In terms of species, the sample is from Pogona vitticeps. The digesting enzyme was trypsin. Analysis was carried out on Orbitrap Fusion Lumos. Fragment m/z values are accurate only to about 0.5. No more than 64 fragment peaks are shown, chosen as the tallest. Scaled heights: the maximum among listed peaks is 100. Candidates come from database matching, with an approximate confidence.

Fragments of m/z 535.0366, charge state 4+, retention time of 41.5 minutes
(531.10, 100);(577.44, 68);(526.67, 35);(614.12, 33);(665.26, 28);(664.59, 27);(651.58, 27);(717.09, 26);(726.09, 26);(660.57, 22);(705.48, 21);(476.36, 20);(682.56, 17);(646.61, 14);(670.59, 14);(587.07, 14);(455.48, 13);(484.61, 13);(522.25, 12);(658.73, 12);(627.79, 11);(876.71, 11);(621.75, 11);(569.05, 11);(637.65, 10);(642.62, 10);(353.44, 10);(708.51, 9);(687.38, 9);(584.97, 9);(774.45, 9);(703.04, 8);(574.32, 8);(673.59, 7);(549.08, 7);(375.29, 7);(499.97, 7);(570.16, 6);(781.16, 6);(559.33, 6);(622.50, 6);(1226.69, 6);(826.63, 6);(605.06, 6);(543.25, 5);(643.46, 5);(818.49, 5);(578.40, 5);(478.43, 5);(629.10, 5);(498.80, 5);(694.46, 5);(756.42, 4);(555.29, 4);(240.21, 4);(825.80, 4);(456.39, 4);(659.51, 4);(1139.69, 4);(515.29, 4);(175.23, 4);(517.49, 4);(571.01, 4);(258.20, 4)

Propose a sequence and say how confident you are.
{"KQETSISHSSSFLKTTSIR": "secure"}

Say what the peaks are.
175.23 (y1) | 240.21 (b2-NH3) | 353.44 (y6²⁺) | 375.29 (y3) | 455.48 (y12³⁺) | 476.36 (y4) | 484.61 (y13³⁺) | 499.97 (b9²⁺) | 522.25 (y14³⁺) | 526.67 (y9²⁺) | 543.25 (b10²⁺) | 559.33 (y5-H2O) | 574.32 (b5) | 577.44 (y5) | 578.40 (y5+i) | 584.97 (y16³⁺) | 587.07 (b11²⁺) | 614.12 (y11²⁺) | 627.79 (y17³⁺) | 651.58 (b12-H2O²⁺) | 660.57 (b12²⁺) | 670.59 (y18³⁺ or b6-NH3) | 682.56 (y12²⁺) | 687.38 (b6) | 705.48 (y6) | 717.09 (b13²⁺ or y13-H2O²⁺) | 726.09 (y13²⁺) | 756.42 (b7-H2O) | 774.45 (b7) | 781.16 (b14²⁺) | 818.49 (y7) | 876.71 (y16²⁺) | 1139.69 (y10) | 1226.69 (y11)

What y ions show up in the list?
y1, y3, y4, y5, y6, y7, y9, y10, y11, y12, y13, y14, y16 and y17.

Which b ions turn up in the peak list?
b5, b6, b7, b9, b10, b11, b12 and b14.